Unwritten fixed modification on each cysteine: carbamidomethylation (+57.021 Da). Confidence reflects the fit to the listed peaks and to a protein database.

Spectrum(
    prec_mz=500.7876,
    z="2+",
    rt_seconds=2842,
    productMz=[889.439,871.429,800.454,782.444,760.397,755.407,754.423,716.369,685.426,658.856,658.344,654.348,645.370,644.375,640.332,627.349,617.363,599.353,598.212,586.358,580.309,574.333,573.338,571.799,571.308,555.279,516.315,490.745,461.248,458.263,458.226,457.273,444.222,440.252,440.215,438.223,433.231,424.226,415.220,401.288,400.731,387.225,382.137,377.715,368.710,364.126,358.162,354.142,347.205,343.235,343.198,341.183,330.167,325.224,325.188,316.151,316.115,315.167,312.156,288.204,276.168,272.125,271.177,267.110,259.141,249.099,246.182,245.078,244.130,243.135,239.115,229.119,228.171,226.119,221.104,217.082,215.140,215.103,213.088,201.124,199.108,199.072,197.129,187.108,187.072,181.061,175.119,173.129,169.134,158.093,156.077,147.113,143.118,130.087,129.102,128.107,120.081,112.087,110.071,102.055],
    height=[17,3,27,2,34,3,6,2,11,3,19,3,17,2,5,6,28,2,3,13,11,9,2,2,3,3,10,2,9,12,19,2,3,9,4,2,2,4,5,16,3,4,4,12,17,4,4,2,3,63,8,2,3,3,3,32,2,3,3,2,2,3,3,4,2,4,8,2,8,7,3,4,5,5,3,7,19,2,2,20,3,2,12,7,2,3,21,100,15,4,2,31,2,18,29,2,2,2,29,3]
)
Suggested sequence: SLDVKDPVK, probability 0.99
Monoisotopic mass: 999.5601 Da
Explained intensity: 55%
Backbone bonds with an ion: 8 of 8
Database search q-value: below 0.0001
Order taken from the database: none
Matched peaks: y1-H2O = 129.102; y1-NH3 = 130.087; y1 = 147.113; int PV-CO = 169.134; a2 = 173.129; int DV-CO = 187.108; int PV = 197.129; b2 = 201.124; int DP = 213.088; int DV = 215.103; y2-H2O = 228.171; int LD = 229.119; int KD = 244.130; y2 = 246.182; int DPV = 312.156; b3 = 316.151; y3-H2O = 325.224; int KDP = 341.183; int DVK = 343.198; y3 = 343.235; a4 = 387.225; y7²⁺ = 400.731; b4 = 415.220; y4-H2O = 440.252; y8²⁺ = 457.273; int DVKD = 458.226; y4 = 458.263; y5 = 586.358; b6-H2O = 640.332; b6 = 658.344; y6 = 685.426; y7-H2O = 782.444; y7 = 800.454
Further peaks fit a co-eluting peptide: IEDALNATR/2 at m/z 501.77, with y1 = 175.119; b2 = 243.135; y2 = 276.168; y3 = 347.205; b3 = 358.162; y4 = 461.248; y5 = 574.333; y6 = 645.370; y7 = 760.397; y8 = 889.439

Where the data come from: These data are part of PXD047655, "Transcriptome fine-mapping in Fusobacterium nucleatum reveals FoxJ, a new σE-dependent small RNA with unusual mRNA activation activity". The sample was sourced from Fusobacterium nucleatum subsp. nucleatum ATCC 23726. Sample conditions: strain: ATCC 23726; material: cells; genome: NZ_CP028109.1. The enzyme used for digestion was trypsin. Mass spectrometer: Orbitrap Fusion. Fragmentation method: HCD.